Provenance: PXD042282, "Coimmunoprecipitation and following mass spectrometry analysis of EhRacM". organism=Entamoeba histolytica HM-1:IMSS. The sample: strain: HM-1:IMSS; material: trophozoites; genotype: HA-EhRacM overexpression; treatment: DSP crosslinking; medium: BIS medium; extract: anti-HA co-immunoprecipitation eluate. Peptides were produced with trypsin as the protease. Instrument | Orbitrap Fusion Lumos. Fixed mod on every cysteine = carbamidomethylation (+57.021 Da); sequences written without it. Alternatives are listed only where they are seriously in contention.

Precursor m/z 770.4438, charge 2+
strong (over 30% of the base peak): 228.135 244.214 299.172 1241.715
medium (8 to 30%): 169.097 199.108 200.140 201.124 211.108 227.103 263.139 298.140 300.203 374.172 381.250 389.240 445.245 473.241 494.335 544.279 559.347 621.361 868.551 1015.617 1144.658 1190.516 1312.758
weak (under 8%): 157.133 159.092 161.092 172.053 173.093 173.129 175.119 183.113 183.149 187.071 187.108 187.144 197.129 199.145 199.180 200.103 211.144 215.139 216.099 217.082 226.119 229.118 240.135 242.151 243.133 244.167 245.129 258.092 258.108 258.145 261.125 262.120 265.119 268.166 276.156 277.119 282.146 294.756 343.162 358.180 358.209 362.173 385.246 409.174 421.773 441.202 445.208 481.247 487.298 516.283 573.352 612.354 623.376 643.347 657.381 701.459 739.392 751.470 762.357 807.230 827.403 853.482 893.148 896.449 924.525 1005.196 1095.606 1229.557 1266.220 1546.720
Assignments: 169.097 int. AP, 183.149 int. PL-CO, 197.129 int. VP, 199.108 int. PE-CO, 200.103 int. QA, 200.140 a2, 211.108 b2-NH3, 211.144 int. PL, 215.139 int. LE-CO, 227.103 int. PE, 228.135 b2, 243.133 int. LE, 258.145 y2-H2O, 268.166 int. PLG, 276.156 y2, 277.119 int. EF, 282.146 b3-NH3, 298.140 int. APE, 299.172 b3, 374.172 int. PEF, 381.250 int. PLGI, 385.246 y7 2+, 389.240 y3, 445.208 int. APEF, 473.241 int. PEFV, 494.335 int. PLGIL, 559.347 y5, 612.354 y11-H2O 2+, 621.361 y11 2+, 623.376 int. PLGILE, 751.470 y7-H2O, 868.551 y8, 1015.617 y9, 1144.658 y10, 1241.715 y11, 1312.758 y12
Sequence: VQAPEFVPLGILEK
Assignment confidence: confident
Modified residues: none; Theoretical neutral mass: 1538.8708 Da; Mass error: +1.4 ppm; Share of listed intensity explained: 64%; Protein's organism: Entamoeba histolytica